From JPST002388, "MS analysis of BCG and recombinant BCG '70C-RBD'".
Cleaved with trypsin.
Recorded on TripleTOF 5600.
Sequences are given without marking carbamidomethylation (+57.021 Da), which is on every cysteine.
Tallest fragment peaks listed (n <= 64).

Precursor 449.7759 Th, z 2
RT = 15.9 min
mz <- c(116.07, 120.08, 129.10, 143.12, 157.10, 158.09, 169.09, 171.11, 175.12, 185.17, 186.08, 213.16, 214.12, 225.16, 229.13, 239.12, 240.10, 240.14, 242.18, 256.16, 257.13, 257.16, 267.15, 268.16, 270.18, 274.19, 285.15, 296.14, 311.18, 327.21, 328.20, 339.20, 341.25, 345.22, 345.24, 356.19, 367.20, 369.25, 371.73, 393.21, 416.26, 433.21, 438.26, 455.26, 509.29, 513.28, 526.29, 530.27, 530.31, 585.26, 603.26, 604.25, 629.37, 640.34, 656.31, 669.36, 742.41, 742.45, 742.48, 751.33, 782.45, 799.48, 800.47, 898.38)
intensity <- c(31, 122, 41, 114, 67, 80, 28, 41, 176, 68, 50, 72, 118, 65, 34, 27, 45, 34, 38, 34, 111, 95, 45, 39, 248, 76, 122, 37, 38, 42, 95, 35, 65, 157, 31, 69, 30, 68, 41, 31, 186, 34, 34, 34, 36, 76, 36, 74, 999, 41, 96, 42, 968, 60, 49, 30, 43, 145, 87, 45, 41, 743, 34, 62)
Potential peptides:
1) VGLVNAAVR (0.99)
Mods: none
Monoisotopic mass: 897.5396 Da
Precursor mass error: -2.6 ppm
Explained intensity: 75%
Bonds covered: 8 of 8
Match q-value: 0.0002
Order not fixed by the main ion series: none
Fragment matches: 530.31 y5, 629.37 y6, 799.48 y8, 270.18 b3, 416.26 y4, 175.12 y1, 345.22 y3, 742.45 y7, 285.15 internal VNA, 214.12 internal VN, 143.12 internal GL-28, 257.13 internal NAA, 257.16 y2-17, 328.20 y3-17, 158.09 y1-17, 513.28 y5-17, 274.19 y2, 213.16 internal LV, 356.19 internal VNAA, 185.17 internal LV-28, 369.25 b4, 157.10 b2, 327.21 internal LVN, 129.10 a2, 371.73 y7^2, 782.45 y8-17, 171.11 internal GL, 242.18 a3